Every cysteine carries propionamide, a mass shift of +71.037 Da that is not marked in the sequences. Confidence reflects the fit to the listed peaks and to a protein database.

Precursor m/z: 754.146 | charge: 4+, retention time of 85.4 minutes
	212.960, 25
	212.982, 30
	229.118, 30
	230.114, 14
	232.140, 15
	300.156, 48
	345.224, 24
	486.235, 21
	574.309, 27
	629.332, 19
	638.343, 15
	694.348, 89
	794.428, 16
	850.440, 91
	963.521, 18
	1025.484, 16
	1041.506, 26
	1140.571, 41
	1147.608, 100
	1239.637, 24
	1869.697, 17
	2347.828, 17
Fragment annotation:
b(2)	229.118
int(TQ)	230.114
y(2)	232.140
b(3)	300.156
y(3)	345.224
b(4)	486.235
y(11) 2+	574.309
y(12)-H2O 2+	629.332
y(12) 2+	638.343
y(6)	694.348
y(8)	850.440
y(9)	963.521
b(9)	1041.506
b(10)	1140.571
y(11)	1147.608
b(11)	1239.637
Best hit: DLAWLQQADVVVAEVTQPSLGVGYELGR (prob. 0.90)
Molecular formula: C135H213N35O43; Calculated mass: 3012.5557 Da; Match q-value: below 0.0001; Protein: 2'-deoxynucleoside 5'-phosphate N-hydrolase 1 (DNPH1, E1BM28); Observed mass: 3012.555 Da; Order not fixed by the main ion series: D1-L2, L5-D9, V12-T16, P18-S19, G21-V22, G23-E25, G27-R28

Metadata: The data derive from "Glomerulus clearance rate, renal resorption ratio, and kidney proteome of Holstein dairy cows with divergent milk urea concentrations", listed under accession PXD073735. Sampled organism(s): Bos taurus. Experimental condition: strain: German Holstein; material: kidney cortex and medulla; medium: total mixed ration, 15% crude protein. Proteolytic enzyme: trypsin. Mass spectrometer: Q Exactive HF.